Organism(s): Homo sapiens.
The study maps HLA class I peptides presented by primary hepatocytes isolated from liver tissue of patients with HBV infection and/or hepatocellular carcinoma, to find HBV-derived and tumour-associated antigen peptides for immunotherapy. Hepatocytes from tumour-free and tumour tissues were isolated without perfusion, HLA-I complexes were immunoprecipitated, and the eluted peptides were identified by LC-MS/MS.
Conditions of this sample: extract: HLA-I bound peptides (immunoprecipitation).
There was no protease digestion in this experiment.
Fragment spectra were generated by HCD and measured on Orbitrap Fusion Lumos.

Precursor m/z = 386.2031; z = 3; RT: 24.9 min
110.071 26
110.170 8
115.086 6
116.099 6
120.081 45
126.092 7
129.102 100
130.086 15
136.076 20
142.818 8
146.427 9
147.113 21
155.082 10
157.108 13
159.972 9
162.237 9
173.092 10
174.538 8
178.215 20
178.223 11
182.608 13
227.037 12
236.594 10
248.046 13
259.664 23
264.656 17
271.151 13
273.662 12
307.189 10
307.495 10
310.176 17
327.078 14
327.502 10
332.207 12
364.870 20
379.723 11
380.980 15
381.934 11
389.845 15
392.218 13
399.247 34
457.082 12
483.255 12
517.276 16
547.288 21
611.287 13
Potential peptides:
#1 RNKFGPM[Oxidation]YK [very strong, 99%]
Monoisotopic mass: 1155.5859 Da
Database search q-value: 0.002
Observed mass: 1155.587 Da
Residues whose order the peaks leave open: R1-N2, G5-M7
Assignments:
110.071 26 ?
110.170 8 ?
115.086 6 ?
116.099 6 ?
120.081 45 immonium F
126.092 7 ?
129.102 100 y1-H2O
130.086 15 y1-NH3
136.076 20 immonium Y
142.818 8 ?
146.427 9 ?
147.113 21 y1
155.082 10 ?
157.108 13 ?
159.972 9 ?
162.237 9 ?
173.092 10 ?
174.538 8 ?
178.215 20 ?
178.223 11 ?
182.608 13 ?
227.037 12 ?
236.594 10 ?
248.046 13 ?
259.664 23 ?
264.656 17 b4-H2O++
271.151 13 b2
273.662 12 b4++
307.189 10 ?
307.495 10 ?
310.176 17 y2
327.078 14 ?
327.502 10 ?
332.207 12 ?
364.870 20 precursor-CH4SO+++
379.723 11 ?
380.980 15 ?
381.934 11 ?
389.845 15 ?
392.218 13 ?
399.247 34 b3
457.082 12 ?
483.255 12 ?
517.276 16 ?
547.288 21 y5-CH4SO
611.287 13 y5